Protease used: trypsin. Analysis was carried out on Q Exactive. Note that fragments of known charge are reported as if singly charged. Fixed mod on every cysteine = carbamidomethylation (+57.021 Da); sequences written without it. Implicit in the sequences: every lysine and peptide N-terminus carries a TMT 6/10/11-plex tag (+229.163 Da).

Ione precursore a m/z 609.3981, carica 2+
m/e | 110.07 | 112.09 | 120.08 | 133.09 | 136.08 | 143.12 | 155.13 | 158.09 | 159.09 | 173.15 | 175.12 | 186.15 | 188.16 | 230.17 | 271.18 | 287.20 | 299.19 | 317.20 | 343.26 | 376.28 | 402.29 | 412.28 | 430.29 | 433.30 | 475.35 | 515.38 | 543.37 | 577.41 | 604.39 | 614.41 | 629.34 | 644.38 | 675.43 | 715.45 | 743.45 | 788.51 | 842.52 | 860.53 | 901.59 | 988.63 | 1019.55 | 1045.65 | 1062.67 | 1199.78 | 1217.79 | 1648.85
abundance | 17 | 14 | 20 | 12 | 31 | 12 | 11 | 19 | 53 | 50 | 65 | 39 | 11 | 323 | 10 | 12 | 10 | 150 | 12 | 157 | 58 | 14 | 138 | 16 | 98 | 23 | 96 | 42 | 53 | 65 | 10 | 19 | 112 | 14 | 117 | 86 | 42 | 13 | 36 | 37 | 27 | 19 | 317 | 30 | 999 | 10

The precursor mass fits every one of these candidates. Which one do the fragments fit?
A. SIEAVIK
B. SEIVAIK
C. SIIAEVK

It is C, SIIAEVK.

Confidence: secure
Labelled peaks: 376.28 [y1+], 475.35 [y2+], 604.39 [y3+], 675.43 [y4+], 788.51 [y5+], 901.59 [y6+], 317.20 [b1+], 430.29 [b2+], 543.37 [b3+], 614.41 [b4+], 743.45 [b5+], 842.52 [b6+], 412.28 [b2-H2O+], 402.29 [a2+], 515.38 [a3+], 715.45 [a5+], 1217.79 [p+], 230.17 [tag ion]